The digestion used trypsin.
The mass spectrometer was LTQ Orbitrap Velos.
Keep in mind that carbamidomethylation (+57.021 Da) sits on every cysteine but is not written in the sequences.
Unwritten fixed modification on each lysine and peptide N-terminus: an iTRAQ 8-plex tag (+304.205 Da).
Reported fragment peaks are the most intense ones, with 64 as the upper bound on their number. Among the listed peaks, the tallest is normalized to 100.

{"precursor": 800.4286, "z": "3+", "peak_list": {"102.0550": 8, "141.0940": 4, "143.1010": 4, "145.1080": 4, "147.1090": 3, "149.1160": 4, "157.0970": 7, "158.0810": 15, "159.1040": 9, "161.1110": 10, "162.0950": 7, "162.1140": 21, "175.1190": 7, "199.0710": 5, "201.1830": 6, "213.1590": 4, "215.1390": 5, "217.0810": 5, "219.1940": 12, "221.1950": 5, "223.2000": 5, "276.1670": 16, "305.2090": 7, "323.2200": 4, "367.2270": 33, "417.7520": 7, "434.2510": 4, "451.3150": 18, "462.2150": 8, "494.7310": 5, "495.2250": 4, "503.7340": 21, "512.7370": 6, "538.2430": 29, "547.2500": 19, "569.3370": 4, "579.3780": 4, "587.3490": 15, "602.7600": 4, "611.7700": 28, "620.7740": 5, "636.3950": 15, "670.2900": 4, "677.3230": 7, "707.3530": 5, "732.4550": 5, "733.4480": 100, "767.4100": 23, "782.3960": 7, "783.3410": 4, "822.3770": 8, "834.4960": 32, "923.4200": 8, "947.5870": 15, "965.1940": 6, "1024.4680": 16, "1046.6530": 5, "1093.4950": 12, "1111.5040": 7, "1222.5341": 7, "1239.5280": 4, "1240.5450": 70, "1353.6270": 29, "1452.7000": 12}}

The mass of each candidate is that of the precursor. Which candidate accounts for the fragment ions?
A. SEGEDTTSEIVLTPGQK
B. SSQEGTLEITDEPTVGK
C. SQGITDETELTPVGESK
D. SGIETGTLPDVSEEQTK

It's A: SEGEDTTSEIVLTPGQK.

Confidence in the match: 0.99
Fragment assignments:
y1	451.3150
y2	579.3780
y3	636.3950
y4	733.4480
y4²⁺	367.2270
y5	834.4960
y5²⁺	417.7520
y6	947.5870
y7	1046.6530
b4	707.3530
b5	822.3770
b6	923.4200
b7	1024.4680
b8	1111.5040
b9	1240.5450
b10	1353.6270
b11	1452.7000
b8-H2O	1093.4950
b9-H2O	1222.5341
int. DT-H2O	199.0710
int. IV	213.1590
int. LT	215.1390
int. DT	217.0810
imm(E)	102.0550